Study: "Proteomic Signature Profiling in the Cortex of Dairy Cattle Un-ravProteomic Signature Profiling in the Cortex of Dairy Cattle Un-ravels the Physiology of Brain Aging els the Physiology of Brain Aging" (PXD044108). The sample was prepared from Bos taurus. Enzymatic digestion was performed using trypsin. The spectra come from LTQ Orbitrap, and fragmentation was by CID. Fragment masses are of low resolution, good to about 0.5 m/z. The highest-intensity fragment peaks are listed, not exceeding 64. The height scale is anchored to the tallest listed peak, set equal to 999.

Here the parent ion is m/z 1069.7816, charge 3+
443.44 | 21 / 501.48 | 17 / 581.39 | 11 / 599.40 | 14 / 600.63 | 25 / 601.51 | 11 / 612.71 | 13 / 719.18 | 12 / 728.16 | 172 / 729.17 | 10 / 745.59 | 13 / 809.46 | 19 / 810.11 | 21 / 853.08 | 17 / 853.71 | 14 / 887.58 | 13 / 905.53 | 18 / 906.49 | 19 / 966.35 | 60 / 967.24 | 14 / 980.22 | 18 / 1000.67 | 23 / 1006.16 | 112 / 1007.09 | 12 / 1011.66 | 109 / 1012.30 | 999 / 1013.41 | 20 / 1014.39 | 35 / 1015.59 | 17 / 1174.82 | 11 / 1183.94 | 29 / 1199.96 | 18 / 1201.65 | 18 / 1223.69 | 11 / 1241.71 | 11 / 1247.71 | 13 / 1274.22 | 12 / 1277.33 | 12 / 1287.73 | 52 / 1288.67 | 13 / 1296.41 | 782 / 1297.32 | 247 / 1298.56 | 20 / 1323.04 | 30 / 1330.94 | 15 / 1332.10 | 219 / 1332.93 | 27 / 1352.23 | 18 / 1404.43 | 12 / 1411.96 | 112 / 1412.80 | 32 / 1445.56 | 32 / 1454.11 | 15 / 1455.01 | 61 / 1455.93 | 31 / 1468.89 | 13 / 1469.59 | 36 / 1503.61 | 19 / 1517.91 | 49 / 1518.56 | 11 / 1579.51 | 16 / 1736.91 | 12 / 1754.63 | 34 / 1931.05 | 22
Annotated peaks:
y9++ 600.63
y12++ +PSA 728.16
y16 1931.05
y16++ 966.35
y21++ 1296.41
y23++ +C(+57.02)A 1411.96
y25+++ +PN 1011.66
y25-H2O+++ or y25-NH3+++ 1006.16
Assignment: SSPNC(+57.02)APEC(+57.02)NC(+57.02)PESYPSAMYC(+57.02)DELKLK
Estimated confidence: 90%
Mass error: +3.3 ppm
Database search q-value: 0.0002
From protein: Lumican (LUM, Q05443)
Protein positions: 37-63
Precursor neutral mass: 3206.323 Da
Order taken from the database: P3-N4, C5-A6, P7-C11, P12-Y15, P16-A18, M19-K27